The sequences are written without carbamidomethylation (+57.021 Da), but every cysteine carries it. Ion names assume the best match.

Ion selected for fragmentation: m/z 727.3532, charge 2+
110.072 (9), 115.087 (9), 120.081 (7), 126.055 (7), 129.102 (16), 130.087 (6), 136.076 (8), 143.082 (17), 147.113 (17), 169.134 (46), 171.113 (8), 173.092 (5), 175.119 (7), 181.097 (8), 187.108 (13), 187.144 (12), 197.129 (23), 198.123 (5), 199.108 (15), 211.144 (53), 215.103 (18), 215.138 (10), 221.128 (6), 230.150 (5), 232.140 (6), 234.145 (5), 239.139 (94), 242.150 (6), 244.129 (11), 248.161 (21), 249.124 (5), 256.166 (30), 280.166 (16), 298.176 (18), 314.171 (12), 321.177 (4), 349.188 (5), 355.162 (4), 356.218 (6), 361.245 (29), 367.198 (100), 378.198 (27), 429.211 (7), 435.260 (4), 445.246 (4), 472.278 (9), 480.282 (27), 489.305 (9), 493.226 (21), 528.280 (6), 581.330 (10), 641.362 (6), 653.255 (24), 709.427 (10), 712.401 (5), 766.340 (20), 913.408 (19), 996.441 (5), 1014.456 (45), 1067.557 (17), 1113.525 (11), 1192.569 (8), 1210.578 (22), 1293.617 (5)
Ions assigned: 147.113 y1 +K | 234.145 y2 +S | 321.177 y3 +S | 378.198 y4 +G | 493.226 y5 +N[Deamidated] | 653.255 y6 +C | 766.340 y7 +L | 913.408 y8 +F | 1014.456 y9 +T | 1113.525 y10 +V | 1210.578 y11 +P | 143.082 b2 +AA | 244.129 b3 +T | 129.102 y1-18 | 130.087 y1-17 | 996.441 y9-18 | 1192.569 y11-18 | 1293.617 y12-18 | 115.087 a2 | 280.166 int. TPV-18 | 298.176 int. TPV | 445.246 int. PVTF | 120.081 imm. F
Suggested sequence: AATPVTFLCN[Deamidated]GSSK (0.99)
Chemical formula: C62H100N16O22S; Mass error: -0.0 ppm; Explained intensity: 33%; Backbone bonds with an ion: 12 of 13; Precursor neutral mass: 1452.692 Da; Stretches of unproven order: none

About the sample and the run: Species listed for the study: Spodoptera frugiperda and Trichoplusia ni. The sample: strain: Sf21; material: cells; extract: tryptic peptides, high pH reversed-phase prefractionated; method: MaxQuant Andromeda peak list, HCD FTMS. The enzyme used for digestion was trypsin. Peaks come from MaxQuant's processed lists, in which most multiply charged fragments are given as 1+.